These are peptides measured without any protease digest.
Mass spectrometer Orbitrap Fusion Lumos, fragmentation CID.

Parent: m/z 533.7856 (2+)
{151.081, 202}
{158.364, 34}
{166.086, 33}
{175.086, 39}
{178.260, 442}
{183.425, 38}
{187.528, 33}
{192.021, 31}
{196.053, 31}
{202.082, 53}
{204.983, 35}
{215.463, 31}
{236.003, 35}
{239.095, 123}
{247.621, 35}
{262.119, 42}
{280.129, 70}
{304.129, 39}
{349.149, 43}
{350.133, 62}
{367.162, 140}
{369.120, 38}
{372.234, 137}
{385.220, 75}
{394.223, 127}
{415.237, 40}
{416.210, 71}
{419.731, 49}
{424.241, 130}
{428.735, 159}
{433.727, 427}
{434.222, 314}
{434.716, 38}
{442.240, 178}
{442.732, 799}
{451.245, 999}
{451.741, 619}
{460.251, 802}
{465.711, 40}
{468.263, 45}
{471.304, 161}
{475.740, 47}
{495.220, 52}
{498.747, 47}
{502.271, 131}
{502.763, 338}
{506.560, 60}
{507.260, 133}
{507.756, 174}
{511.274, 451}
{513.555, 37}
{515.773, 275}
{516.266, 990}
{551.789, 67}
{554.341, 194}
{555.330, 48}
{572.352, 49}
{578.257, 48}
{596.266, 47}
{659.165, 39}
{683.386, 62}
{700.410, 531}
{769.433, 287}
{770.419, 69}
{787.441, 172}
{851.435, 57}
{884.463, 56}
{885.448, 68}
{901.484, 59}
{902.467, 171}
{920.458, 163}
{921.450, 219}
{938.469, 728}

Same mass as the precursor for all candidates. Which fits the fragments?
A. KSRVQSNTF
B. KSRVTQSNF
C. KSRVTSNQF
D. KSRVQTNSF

B
b and y ions that find a matching peak: 8 for A, 15 for B, 10 for C and 10 for D.

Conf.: 0.99
Peak labels:
166.086	y(1) +F
280.129	y(2) +N
367.162	y(3) +S
495.220	y(4) +Q
596.266	y(5) +T
851.435	y(7) +RV
938.469	y(8) +S
372.234	b(3) +KSR
471.304	b(4) +V
572.352	b(5) +T
700.410	b(6) +Q
787.441	b(7) +S
394.223	b(7)++
901.484	b(8) +N
451.245	b(8)++
262.119	y(2)-H2O
349.149	y(3)-H2O
350.133	y(3)-NH3
578.257	y(5)-H2O
920.458	y(8)-H2O
921.450	y(8)-NH3
554.341	b(5)-H2O
683.386	b(6)-NH3
769.433	b(7)-H2O
770.419	b(7)-NH3
385.220	b(7)-H2O++
884.463	b(8)-NH3
442.240	b(8)-H2O++
442.732	b(8)-NH3++
202.082	SN internal
416.210	VTQS internal